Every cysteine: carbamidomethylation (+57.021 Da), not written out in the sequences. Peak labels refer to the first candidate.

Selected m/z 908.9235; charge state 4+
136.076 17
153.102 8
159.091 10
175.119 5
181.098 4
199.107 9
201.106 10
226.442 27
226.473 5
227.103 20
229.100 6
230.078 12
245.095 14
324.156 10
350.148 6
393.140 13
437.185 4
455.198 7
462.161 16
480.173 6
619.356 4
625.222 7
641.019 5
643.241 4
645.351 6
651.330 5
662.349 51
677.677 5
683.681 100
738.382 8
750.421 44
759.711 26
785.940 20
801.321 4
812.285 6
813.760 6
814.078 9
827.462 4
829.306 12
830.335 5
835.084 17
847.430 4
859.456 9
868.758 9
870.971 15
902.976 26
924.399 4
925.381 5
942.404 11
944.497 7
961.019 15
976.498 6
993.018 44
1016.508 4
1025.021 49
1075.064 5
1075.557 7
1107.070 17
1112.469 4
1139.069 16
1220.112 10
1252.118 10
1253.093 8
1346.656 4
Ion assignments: 175.12 y1+ +R, 619.36 y5+, 645.35 y11++, 750.42 y13++ +PI, 785.94 y14++ +A, 859.46 y15++ +M(ox), 902.98 y16++ +S, 976.50 y17++ +M(ox), 651.33 y17+++, 1025.02 y18++ +P, 683.68 y18+++, 1139.07 y20++ +PM, 759.71 y20+++, 1252.12 y22++ +PE, 835.08 y22+++, 868.76 y23+++ +T, 230.08 b2+ +ND, 393.14 b3+ +Y, 480.17 b4+ +S, 643.24 b5+ +Y, 829.31 b6+ +W, 942.40 b7+ +L, 827.46 y15-CH4SO++, 870.97 y16-CH4SO++, 944.50 y17-CH4SO++, 993.02 y18-CH4SO++, 1016.51 y18-NH3++, 1107.07 y20-CH4SO++, 1220.11 y22-CH4SO++, 462.16 b4-H2O+, 625.22 b5-H2O+, 812.29 b6-NH3+, 924.40 b7-H2O+, 925.38 b7-NH3+, 1112.47 b9-H2O+, 801.32 a6+, 181.10 internal TP-H2O, 199.11 internal TP, 201.11 internal PM-CO, 227.10 internal PE, 229.10 internal PM, 245.10 internal PM(ox), 324.16 internal PEP, 350.15 internal YW, 437.19 internal SYW, 455.20 internal PEPM, 136.08 immonium Y, 159.09 immonium W
Sequences that fit: {"NDYSYWLSTPEPMPM(ox)SM(ox)APITGENIRPFISR": "99%"}
Calculated mass: 3631.6786 Da
Explained intensity: 80%
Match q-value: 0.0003
From protein: Collagen alpha-1(IV) chain (COL4A1, P02462)
Residues: 1517-1547
Precursor neutral mass: 3631.665 Da
Order taken from the database: N1-D2, P10-E11, P12-M13, P19-I20, T21-R26, P27-S30

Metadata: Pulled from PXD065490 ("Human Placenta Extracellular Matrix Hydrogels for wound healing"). The biological material was derived from Homo sapiens. Recorded for this sample: material: decellularized placental extracellular matrix. Proteins were proteolysed with trypsin. Recorded on Orbitrap Exploris 480.